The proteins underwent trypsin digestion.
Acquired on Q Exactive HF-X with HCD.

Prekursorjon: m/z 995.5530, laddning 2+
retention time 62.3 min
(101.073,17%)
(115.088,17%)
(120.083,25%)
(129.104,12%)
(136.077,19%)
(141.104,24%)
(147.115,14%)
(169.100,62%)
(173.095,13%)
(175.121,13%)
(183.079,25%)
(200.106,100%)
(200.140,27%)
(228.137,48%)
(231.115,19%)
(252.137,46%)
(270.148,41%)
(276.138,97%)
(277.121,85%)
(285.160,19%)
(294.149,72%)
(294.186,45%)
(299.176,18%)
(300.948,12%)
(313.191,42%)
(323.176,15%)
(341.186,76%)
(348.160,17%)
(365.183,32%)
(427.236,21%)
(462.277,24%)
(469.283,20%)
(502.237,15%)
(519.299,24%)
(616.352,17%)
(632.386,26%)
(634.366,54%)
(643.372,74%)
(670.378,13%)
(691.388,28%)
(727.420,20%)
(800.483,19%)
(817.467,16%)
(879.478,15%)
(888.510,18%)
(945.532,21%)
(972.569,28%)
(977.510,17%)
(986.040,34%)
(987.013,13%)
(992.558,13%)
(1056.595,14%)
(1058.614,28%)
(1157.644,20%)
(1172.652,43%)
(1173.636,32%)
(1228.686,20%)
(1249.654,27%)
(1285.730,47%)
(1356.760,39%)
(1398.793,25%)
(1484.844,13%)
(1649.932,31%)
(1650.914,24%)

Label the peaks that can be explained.
- y2+ +QF, 294.149
- y3+ +A, 365.183
- y14+, 1356.760
- y17+ +PPV, 1649.932
- b2+ +AT, 173.095
- b3+ +P, 270.148
- b4+ +A, 341.186
- b7+ +PPV, 634.366
- b8+ +G, 691.388
- b11+ +PAL, 972.569
- b13+ +GQ, 1157.644
- b14+ +A, 1228.686
- b16+ +GI, 1398.793
- y2-H2O+, 276.138
- y2-NH3+, 277.121
- y3-NH3+, 348.160
- b3-H2O+, 252.137
- b4-H2O+, 323.176
- b7-H2O+, 616.352
- a4+, 313.191
- int(GIN), 285.160
- int(PPV), 294.186
- int(LGQ), 299.176
- int(NIAQ), 427.236
- int(PAPPV), 462.277
- int(PAPPVG), 519.299
- immonium Q, 101.073
- immonium F, 120.083

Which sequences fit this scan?
ATPAPPVGPALGQAGINIAQF
Match probability: 0.99